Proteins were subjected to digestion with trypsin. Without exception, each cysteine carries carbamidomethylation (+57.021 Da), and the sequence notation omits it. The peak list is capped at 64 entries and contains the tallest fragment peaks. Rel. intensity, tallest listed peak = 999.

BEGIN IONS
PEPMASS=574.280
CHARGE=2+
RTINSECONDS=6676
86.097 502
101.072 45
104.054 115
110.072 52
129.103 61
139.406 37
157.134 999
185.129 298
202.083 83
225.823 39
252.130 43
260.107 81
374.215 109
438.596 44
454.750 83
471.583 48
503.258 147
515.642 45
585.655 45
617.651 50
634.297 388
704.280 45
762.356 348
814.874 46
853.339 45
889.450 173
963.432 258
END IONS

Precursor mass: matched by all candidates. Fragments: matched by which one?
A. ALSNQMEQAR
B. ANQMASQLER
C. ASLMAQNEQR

Pick A, ALSNQMEQAR.

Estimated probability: 0.99
Interpreted peaks:
374.215,y3
503.258,y4
634.297,y5
762.356,y6
963.432,y8
185.129,b2
157.134,a2
202.083,SN internal
260.107,QM internal
86.097,imm. L/I
101.072,imm. Q
104.054,imm. M